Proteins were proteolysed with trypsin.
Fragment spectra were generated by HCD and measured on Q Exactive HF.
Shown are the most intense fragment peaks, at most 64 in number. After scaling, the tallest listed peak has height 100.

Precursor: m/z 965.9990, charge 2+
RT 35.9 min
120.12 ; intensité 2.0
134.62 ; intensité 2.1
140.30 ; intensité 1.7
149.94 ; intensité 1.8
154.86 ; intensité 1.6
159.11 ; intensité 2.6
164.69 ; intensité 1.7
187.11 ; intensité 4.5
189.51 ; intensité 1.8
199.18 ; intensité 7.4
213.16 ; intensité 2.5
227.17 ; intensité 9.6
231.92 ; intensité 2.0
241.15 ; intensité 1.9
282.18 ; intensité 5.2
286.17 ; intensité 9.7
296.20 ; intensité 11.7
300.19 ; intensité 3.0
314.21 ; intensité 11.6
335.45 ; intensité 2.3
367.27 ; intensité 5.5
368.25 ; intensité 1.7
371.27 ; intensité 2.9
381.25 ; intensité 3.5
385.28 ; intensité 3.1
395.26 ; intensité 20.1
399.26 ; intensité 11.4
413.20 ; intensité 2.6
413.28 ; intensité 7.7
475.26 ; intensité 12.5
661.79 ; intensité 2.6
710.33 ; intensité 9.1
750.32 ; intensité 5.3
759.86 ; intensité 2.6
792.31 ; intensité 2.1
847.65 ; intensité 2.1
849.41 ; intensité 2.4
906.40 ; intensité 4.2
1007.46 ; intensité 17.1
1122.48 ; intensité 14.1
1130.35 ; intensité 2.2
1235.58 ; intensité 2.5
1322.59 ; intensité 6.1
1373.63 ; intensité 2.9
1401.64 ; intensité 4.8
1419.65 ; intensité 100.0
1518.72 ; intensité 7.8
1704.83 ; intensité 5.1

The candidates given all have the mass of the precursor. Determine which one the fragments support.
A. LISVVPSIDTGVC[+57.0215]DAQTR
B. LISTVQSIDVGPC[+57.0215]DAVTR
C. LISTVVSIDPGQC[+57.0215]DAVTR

It's A: LISVVPSIDTGVC[+57.0215]DAQTR. Series b and y, matched ions: 15 for A, 3 for B and 4 for C.

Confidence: high
Fragment annotation:
* 475.26 = y4
* 750.32 = y6
* 906.40 = y8
* 1007.46 = y9
* 1122.48 = y10
* 1235.58 = y11
* 1322.59 = y12
* 1419.65 = y13
* 710.33 = y13++
* 1518.72 = y14
* 759.86 = y14++
* 1704.83 = y16
* 227.17 = b2
* 314.21 = b3
* 413.28 = b4
* 1401.64 = y13-H2O
* 296.20 = b3-H2O
* 395.26 = b4-H2O
* 199.18 = a2
* 385.28 = a4
* 159.11 = internal SV-CO
* 187.11 = internal SV
* 282.18 = internal ISV-H2O
* 286.17 = internal SVV
* 300.19 = internal ISV
* 399.26 = internal ISVV
* 413.20 = internal PSID